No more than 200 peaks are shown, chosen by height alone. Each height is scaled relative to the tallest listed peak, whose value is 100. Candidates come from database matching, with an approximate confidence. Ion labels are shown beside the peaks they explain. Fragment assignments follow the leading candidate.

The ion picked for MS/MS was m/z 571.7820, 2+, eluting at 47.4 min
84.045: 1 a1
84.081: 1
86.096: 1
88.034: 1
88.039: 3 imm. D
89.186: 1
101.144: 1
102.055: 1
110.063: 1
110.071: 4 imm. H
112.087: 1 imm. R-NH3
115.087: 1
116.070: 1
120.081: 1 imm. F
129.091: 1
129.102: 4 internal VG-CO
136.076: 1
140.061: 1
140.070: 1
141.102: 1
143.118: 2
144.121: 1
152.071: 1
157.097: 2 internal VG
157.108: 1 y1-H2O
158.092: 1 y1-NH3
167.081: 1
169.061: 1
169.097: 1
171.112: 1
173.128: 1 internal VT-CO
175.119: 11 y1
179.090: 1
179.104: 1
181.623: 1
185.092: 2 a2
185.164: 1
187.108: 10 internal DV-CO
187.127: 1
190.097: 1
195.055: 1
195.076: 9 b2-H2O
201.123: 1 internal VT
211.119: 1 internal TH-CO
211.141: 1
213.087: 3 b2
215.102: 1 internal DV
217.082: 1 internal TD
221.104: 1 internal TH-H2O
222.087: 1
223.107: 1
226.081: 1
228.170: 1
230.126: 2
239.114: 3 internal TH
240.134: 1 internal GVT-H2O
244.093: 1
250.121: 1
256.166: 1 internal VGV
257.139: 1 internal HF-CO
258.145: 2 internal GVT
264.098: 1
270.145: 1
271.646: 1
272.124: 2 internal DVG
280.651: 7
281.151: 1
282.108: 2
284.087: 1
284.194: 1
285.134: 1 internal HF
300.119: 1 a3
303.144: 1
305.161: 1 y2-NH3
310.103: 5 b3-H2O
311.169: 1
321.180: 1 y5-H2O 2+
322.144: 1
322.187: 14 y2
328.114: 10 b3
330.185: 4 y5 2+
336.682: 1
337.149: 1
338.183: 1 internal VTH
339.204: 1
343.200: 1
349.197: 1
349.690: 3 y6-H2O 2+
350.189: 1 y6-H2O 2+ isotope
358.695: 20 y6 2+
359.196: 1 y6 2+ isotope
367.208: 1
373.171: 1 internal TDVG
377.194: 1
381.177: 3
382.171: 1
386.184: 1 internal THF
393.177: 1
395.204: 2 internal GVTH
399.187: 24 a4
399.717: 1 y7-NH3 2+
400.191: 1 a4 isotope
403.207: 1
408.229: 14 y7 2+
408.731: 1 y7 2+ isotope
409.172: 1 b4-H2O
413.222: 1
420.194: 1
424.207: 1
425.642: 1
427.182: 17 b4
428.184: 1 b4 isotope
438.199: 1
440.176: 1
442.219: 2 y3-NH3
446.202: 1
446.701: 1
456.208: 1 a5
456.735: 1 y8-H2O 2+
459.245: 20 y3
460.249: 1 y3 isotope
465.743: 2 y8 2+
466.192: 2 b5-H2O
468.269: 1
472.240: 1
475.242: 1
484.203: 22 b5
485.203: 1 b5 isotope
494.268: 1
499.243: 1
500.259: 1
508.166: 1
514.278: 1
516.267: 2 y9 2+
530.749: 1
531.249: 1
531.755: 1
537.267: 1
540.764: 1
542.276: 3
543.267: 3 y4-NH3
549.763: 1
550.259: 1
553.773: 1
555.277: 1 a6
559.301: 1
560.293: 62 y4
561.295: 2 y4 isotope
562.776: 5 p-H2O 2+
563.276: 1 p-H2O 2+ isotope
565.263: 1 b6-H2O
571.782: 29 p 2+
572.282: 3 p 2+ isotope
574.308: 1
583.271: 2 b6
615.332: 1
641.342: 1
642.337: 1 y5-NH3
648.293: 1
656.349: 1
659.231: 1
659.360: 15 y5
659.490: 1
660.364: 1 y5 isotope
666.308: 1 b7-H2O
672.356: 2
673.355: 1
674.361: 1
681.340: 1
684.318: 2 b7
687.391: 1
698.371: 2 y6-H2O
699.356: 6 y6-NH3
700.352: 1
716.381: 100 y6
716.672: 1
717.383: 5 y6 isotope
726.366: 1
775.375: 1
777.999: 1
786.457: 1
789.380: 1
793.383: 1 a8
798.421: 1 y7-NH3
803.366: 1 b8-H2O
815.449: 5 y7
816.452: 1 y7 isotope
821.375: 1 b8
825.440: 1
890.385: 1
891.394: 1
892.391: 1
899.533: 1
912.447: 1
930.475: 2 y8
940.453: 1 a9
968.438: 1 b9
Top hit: [-17.0265]-QTDVGVTHFR
Estimated confidence: confident, 99%
Mods: cyclisation to pyroglutamate on the N-terminus | Formula: C50H75N15O16 | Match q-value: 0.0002 | Measured neutral mass: 1141.549 Da | Order taken from the database: none

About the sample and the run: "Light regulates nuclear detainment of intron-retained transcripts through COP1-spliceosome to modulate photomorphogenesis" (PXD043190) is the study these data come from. Source species: Arabidopsis thaliana. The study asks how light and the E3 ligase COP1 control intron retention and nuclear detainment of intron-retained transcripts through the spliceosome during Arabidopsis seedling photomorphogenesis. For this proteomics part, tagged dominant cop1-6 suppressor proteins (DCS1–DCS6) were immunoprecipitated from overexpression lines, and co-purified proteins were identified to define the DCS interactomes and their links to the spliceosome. Recorded for this sample: genotype: DCS3 overexpression (HA tag); treatment: immunoprecipitation bait DCS3 (HA tag). Digestion enzyme: trypsin. Run on Orbitrap Fusion, fragmented with HCD.